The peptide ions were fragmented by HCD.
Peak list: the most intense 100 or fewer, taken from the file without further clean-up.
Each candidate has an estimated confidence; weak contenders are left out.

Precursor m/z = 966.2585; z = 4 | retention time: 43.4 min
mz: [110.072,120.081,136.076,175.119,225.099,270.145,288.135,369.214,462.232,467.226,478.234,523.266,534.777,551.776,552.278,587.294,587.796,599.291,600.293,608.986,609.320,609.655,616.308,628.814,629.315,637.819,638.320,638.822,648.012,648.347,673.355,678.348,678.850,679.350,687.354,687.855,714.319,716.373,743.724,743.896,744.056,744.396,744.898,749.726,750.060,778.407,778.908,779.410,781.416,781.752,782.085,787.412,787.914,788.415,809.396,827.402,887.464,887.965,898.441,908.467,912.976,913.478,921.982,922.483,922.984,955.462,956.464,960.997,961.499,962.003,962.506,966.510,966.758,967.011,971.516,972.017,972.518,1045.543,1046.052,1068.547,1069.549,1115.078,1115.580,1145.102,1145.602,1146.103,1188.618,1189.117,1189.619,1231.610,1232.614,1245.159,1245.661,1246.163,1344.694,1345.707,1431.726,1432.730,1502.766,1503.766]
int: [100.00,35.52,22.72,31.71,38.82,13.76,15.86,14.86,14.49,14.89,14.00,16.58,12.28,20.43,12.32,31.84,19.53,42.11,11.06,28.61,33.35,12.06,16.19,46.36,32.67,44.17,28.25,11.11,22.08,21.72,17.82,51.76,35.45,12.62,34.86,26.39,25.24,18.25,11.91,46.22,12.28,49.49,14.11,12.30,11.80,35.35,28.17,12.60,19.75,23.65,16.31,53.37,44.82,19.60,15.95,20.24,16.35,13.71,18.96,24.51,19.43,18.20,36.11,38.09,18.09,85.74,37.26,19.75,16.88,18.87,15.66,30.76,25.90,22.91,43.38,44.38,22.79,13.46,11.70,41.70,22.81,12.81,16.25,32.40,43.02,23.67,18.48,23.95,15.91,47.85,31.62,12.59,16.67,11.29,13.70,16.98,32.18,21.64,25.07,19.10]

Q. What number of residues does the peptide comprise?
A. Its length is 37 residues.

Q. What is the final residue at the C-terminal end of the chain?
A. Arginine, R.

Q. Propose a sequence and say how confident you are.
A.
1. HSELWGVVHGATVLSPTAVFGTLASLYLGALDHTADR (0.99)

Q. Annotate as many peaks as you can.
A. 110.07 -> imm H | 120.08 -> imm F | 136.08 -> imm Y | 175.12 -> y1 | 225.10 -> b2 | 270.15 -> int(PTA) | 369.21 -> int(PTAV) | 462.23 -> y4 | 467.23 -> b4 | 478.23 -> y9^2+ | 523.27 -> b9^2+ | 534.78 -> y10^2+ | 551.78 -> b10^2+ | 552.28 -> b10^2+ iso1 | 587.29 -> b11^2+ | 587.80 -> b11^2+ iso1 | 599.29 -> y5 | 600.29 -> y5 iso1 | 616.31 -> y11^2+ | 628.81 -> b12-H2O^2+ | 629.32 -> b12-H2O^2+ iso1 | 637.82 -> b12^2+ | 638.32 -> b12^2+ iso1 | 638.82 -> b12^2+ iso2 | 648.01 -> b19^3+ | 648.35 -> b19^3+ iso1 | 678.35 -> b13-H2O^2+ | 678.85 -> b13-H2O^2+ iso1 | 679.35 -> b13-H2O^2+ iso2 | 687.35 -> b13^2+ | 687.86 -> b13^2+ iso1 | 714.32 -> y6 | 716.37 -> y13^2+ | 743.90 -> b14^2+ | 744.40 -> b14^2+ iso1 | 744.90 -> b14^2+ iso2 | 749.73 -> b22^3+ | 750.06 -> b22^3+ iso1 | 778.41 -> b15-H2O^2+ | 778.91 -> b15-H2O^2+ iso1 | 779.41 -> b15-H2O^2+ iso2 | 787.41 -> b15^2+ | 787.91 -> b15^2+ iso1 | 788.42 -> b15^2+ iso2 | 809.40 -> b7 | 827.40 -> y7 | 887.46 -> y17^2+ | 887.97 -> y17^2+ iso1 | 898.44 -> y8 | 908.47 -> b8 | 912.98 -> b18-H2O^2+ | 913.48 -> b18-H2O^2+ iso1 | 921.98 -> b18^2+ | 922.48 -> b18^2+ iso1 | 922.98 -> b18^2+ iso2 | 955.46 -> y9 | 956.46 -> y9 iso1 | 961.00 -> y18^2+ | 961.50 -> y18^2+ iso1 | 962.00 -> y18^2+ iso2 | 962.51 -> y18^2+ iso3 | 971.52 -> b19^2+ | 972.02 -> b19^2+ iso1 | 972.52 -> b19^2+ iso2 | 1068.55 -> y10 | 1069.55 -> y10 iso1 | 1115.08 -> b22-H2O^2+ | 1115.58 -> b22-H2O^2+ iso1 | 1145.10 -> y22^2+ | 1145.60 -> y22^2+ iso1 | 1146.10 -> y22^2+ iso2 | 1188.62 -> y23^2+ | 1189.12 -> y23^2+ iso1 | 1189.62 -> y23^2+ iso2 | 1231.61 -> y11 | 1232.61 -> y11 iso1 | 1245.16 -> y24^2+ | 1245.66 -> y24^2+ iso1 | 1246.16 -> y24^2+ iso2 | 1344.69 -> y12 | 1345.71 -> y12 iso1 | 1431.73 -> y13 | 1432.73 -> y13 iso1 | 1502.77 -> y14 | 1503.77 -> y14 iso1

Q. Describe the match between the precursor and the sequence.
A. The calculated value is m/z 966.2535, and the resulting error is +5.2 ppm.

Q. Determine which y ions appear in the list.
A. y1, y4, y5, y6, y7, y8, y9, y10, y11, y12, y13, y14, y17, y18, y22, y23 and y24.

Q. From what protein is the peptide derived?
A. Angiotensinogen (AGT, P01019), residues 112 to 148.